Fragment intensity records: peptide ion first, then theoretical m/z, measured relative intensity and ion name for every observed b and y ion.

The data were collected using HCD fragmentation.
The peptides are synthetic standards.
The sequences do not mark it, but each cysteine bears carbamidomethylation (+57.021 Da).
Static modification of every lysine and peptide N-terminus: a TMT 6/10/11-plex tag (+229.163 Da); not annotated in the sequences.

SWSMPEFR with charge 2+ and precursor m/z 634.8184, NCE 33
175.119:270 [y1]
317.202:160 [b1]
322.187:999 [y2]
503.282:80 [b2]
548.283:90 [y4]
590.314:180 [b3]
679.323:30 [y5]
721.354:350 [b4]
766.355:70 [y6]
818.407:10 [b5]
947.449:390 [b6]
952.435:90 [y7]
1094.518:40 [b7]

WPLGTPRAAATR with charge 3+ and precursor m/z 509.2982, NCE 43
175.119:669 [y1]
276.167:50 [y2]
323.193:160 [y6++]
347.204:70 [y3]
371.720:150 [y7++]
416.250:999 [b1]
418.241:180 [y4]
422.243:50 [y8++]
450.754:40 [y9++]
489.278:370 [y5]
507.296:50 [y10++]
513.302:60 [b2]
519.308:50 [b7++]
554.827:20 [b8++]
555.823:709 [y11++]
590.345:60 [b9++]
625.864:30 [b10++]
626.386:170 [b3]
645.379:70 [y6]
676.388:60 [b11++]
683.408:280 [b4]
742.432:20 [y7]
784.456:90 [b5]
843.480:10 [y8]
900.501:20 [y9]
1110.638:30 [y11]

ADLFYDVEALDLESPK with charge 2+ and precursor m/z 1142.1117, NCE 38
301.207:220 [b1]
376.276:320 [y1]
416.234:999 [b2]
473.328:979 [y2]
529.318:470 [b3]
560.361:410 [y3]
676.387:480 [b4]
689.403:170 [y4]
802.487:300 [y5]
839.450:160 [b5]
917.514:160 [y6]
954.477:959 [b6]
1030.598:150 [y7]
1053.545:210 [b7]
1101.635:100 [y8]
1182.588:280 [b8]
1253.625:140 [b9]
1329.746:140 [y10]
1366.709:100 [b10]
1481.736:120 [b11]

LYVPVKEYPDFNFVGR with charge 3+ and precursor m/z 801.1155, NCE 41
175.119:270 [y1]
232.140:110 [y2]
331.209:80 [y3]
343.254:769 [b1]
506.318:999 [b2]
579.886:120 [b6++]
592.320:60 [y5]
605.386:579 [b3]
644.407:220 [b7++]
702.439:20 [b4]
725.939:140 [b8++]
739.389:769 [y6]
831.979:180 [b10++]
850.454:20 [y12++]
854.416:40 [y7]
898.980:200 [y13++]
905.513:30 [b11++]
948.514:50 [y14++]
951.468:260 [y8]
962.535:80 [b12++]
1030.046:30 [y15++]
1114.114:10 [b15++]
1114.532:160 [y9]
1243.574:90 [y10]
1287.808:10 [b7]
1600.832:20 [y11]
1796.953:30 [y13]

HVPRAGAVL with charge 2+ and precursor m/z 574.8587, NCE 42
132.102:70 [y1]
231.170:170 [y2]
360.229:190 [b4++]
367.229:849 [b1]
395.748:20 [b5++]
424.259:90 [b6++]
430.266:20 [y5]
459.777:190 [b7++]
466.298:999 [b2]
509.311:70 [b8++]
563.350:10 [b3]
586.367:20 [y6]
683.420:519 [y7]
782.488:340 [y8]
847.510:10 [b6]
918.547:30 [b7]